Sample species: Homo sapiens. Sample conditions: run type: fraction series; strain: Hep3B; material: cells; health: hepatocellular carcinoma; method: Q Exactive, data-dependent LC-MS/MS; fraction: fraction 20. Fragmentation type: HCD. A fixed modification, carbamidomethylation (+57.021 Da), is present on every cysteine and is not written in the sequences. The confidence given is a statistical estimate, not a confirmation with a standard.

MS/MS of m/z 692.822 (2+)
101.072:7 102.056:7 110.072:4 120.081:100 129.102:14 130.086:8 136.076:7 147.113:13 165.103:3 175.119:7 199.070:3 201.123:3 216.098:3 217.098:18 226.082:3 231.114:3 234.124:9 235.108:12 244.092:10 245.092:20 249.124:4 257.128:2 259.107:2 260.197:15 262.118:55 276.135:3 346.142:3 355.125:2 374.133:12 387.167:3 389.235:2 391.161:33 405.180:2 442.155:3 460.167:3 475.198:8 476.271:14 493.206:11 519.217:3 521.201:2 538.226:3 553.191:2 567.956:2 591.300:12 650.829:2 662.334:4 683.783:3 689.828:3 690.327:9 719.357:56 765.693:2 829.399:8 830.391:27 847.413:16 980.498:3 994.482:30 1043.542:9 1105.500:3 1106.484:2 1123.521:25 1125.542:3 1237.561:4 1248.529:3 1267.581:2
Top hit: FNEFQGADSEIK
Chance of being right: 99%
Mods: none
Elemental formula: C61H89N15O22
Bonds covered: 11 of 11
Protein match: Roundabout homolog 1 (ROBO1, Q9Y6N7)
Location: 755-766
Neutral mass: 1383.629 Da
Assigned peaks: 101.072 = immonium Q, 102.056 = immonium E, 120.081 = immonium F, 129.102 = y1-18, 130.086 = y1-17, 147.113 = y1, 216.098 = int(NE-28), 226.082 = int(NE-18), 234.124 = a2, 244.092 = int(NE), 245.092 = b2-17, 260.197 = y2, 262.118 = b2, 276.135 = int(FQ), 374.133 = b3-17, 389.235 = y3, 391.161 = b3, 476.271 = y4, 519.217 = int(NEFQ), 521.201 = b4-17, 538.226 = b4, 591.300 = y5, 662.334 = y6, 719.357 = y7, 829.399 = y8-18, 830.391 = y8-17, 847.413 = y8, 994.482 = y9, 1123.521 = y10, 1237.561 = y11